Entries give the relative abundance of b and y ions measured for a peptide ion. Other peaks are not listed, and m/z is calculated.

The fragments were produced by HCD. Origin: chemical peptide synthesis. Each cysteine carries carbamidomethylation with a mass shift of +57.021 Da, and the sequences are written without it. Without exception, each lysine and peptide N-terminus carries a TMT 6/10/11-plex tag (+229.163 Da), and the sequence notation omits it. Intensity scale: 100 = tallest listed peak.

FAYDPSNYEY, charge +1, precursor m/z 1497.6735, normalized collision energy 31
- 377.239 ... 11 "b1"
- 448.276 ... 17 "b2"
- 611.339 ... 12 "b3"
- 726.366 ... 100 "b4"
- 772.315 ... 3 "y6"
- 823.419 ... 1 "b5"
- 910.451 ... 4 "b6"
- 1024.494 ... 8 "b7"
- 1187.557 ... 5 "b8"
- 1316.600 ... 5 "b9"

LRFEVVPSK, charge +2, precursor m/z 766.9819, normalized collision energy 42
- 343.254 ... 28 "b1"
- 376.276 ... 45 "y1"
- 388.237 ... 5 "b4 2+"
- 463.308 ... 10 "y2"
- 487.305 ... 3 "b6 2+"
- 499.355 ... 22 "b2"
- 560.361 ... 100 "y3"
- 595.858 ... 5 "y8 2+"
- 646.424 ... 4 "b3"
- 659.429 ... 20 "y4"
- 775.466 ... 35 "b4"
- 874.535 ... 19 "b5"
- 887.540 ... 5 "y6"
- 973.603 ... 13 "b6"
- 1034.608 ... 5 "y7"
- 1157.688 ... 4 "b8"

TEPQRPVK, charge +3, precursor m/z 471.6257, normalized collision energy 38
- 286.702 ... 16 "y3 2+"
- 331.218 ... 17 "b1"
- 376.276 ... 54 "y1"
- 421.240 ... 38 "b5 2+"
- 460.260 ... 100 "b2"
- 475.344 ... 20 "y2"
- 477.308 ... 84 "y6 2+"
- 519.301 ... 5 "b7 2+"
- 541.830 ... 8 "y7 2+"
- 557.313 ... 4 "b3"
- 572.397 ... 97 "y3"
- 685.372 ... 15 "b4"

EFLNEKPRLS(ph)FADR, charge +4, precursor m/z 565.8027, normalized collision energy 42
- 175.119 ... 100 "y1"
- 290.146 ... 3 "y2"
- 359.213 ... 19 "b1"
- 361.183 ... 5 "y3"
- 491.626 ... 10 "b8 3+"
- 506.281 ... 25 "b2"
- 508.251 ... 9 "y4"
- 529.320 ... 1 "b9 3+"
- 610.358 ... 19 "b6 2+"
- 619.365 ... 12 "b3"
- 658.884 ... 2 "b7 2+"
- 733.408 ... 9 "b4"
- 862.451 ... 6 "b5"

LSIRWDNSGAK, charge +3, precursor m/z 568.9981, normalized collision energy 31
- 343.254 ... 9 "b1"
- 350.239 ... 13 "b4 2+"
- 376.276 ... 21 "y1"
- 430.286 ... 7 "b2"
- 447.313 ... 11 "y2"
- 500.793 ... 100 "b6 2+"
- 504.334 ... 26 "y3"
- 543.370 ... 7 "b3"
- 557.814 ... 9 "b7 2+"
- 591.366 ... 19 "y4"
- 601.330 ... 7 "b8 2+"
- 629.841 ... 3 "b9 2+"
- 638.354 ... 3 "y9 2+"
- 665.359 ... 3 "b10 2+"
- 681.870 ... 17 "y10 2+"
- 705.409 ... 59 "y5"
- 820.436 ... 6 "y6"
- 1000.578 ... 4 "b6"
- 1006.516 ... 7 "y7"

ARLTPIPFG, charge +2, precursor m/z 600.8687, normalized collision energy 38
- 223.108 ... 31 "y2"
- 301.207 ... 4 "b1"
- 320.160 ... 100 "y3"
- 336.224 ... 15 "b4 2+"
- 384.750 ... 16 "b5 2+"
- 441.292 ... 53 "b6 2+"
- 457.308 ... 6 "b2"
- 489.819 ... 40 "b7 2+"
- 563.353 ... 8 "b8 2+"
- 570.393 ... 2 "b3"
- 671.440 ... 9 "b4"
- 768.493 ... 8 "b5"
- 881.577 ... 50 "b6"

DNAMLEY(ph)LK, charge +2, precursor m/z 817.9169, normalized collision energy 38
- 345.197 ... 56 "b1"
- 376.276 ... 100 "y1"
- 459.240 ... 45 "b2"
- 489.360 ... 25 "y2"
- 530.277 ... 66 "b3"
- 661.318 ... 75 "b4"
- 732.389 ... 27 "y3"
- 774.402 ... 33 "b5"
- 861.432 ... 12 "y4"
- 903.444 ... 41 "b6"
- 974.516 ... 24 "y5"
- 1105.557 ... 10 "y6"
- 1146.474 ... 20 "b7"
- 1176.594 ... 7 "y7"
- 1259.558 ... 7 "b8"
- 1290.637 ... 6 "y8"

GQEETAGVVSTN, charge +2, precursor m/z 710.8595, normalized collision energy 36
- 133.061 ... 41 "y1"
- 234.108 ... 26 "y2"
- 287.192 ... 2 "b1"
- 321.140 ... 7 "y3"
- 415.250 ... 6 "b2"
- 420.209 ... 2 "y4"
- 544.293 ... 12 "b3"
- 673.335 ... 21 "b4"
- 774.383 ... 21 "b5"
- 845.420 ... 22 "b6"
- 902.442 ... 100 "b7"
- 1001.510 ... 45 "b8"
- 1100.578 ... 12 "b9"
- 1187.611 ... 2 "b10"

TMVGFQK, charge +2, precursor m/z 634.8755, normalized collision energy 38
- 331.218 ... 67 "b1"
- 376.276 ... 74 "y1"
- 462.258 ... 100 "b2"
- 504.334 ... 40 "y2"
- 561.327 ... 53 "b3"
- 618.348 ... 34 "b4"
- 651.403 ... 20 "y3"
- 708.424 ... 89 "y4"
- 765.417 ... 28 "b5"
- 807.493 ... 46 "y5"
- 893.475 ... 21 "b6"
- 938.533 ... 26 "y6"

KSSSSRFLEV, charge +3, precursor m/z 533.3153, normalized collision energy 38
- 118.086 ... 91 "y1"
- 247.129 ... 27 "y2"
- 294.218 ... 73 "b1 2+"
- 337.734 ... 45 "b2 2+"
- 381.250 ... 55 "b3 2+"
- 424.766 ... 100 "b4 2+"
- 468.282 ... 100 "b5 2+"
- 546.332 ... 27 "b6 2+"
- 663.382 ... 64 "y5"
- 676.409 ... 45 "b8 2+"
- 740.930 ... 27 "b9 2+"
- 750.414 ... 27 "y6"
- 837.446 ... 27 "y7"
- 924.479 ... 45 "y8"
- 1011.511 ... 82 "y9"

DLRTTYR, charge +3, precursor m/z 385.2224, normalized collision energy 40
- 175.119 ... 49 "y1"
- 307.695 ... 7 "b3 2+"
- 338.182 ... 17 "y2"
- 345.197 ... 100 "b1"
- 348.693 ... 4 "y5 2+"
- 358.219 ... 2 "b4 2+"
- 405.235 ... 40 "y6 2+"
- 408.742 ... 2 "b5 2+"
- 439.230 ... 21 "y3"
- 458.281 ... 12 "b2"
- 540.278 ... 35 "y4"

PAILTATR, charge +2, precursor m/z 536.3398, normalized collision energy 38
- 175.119 ... 100 "y1"
- 276.167 ... 8 "y2"
- 327.223 ... 3 "b1"
- 347.204 ... 9 "y3"
- 398.260 ... 42 "b2"
- 448.251 ... 14 "y4"
- 511.344 ... 68 "b3"
- 561.336 ... 25 "y5"
- 624.428 ... 51 "b4"
- 674.420 ... 16 "y6"
- 725.476 ... 38 "b5"
- 745.457 ... 17 "y7"
- 796.513 ... 25 "b6"
- 897.561 ... 19 "b7"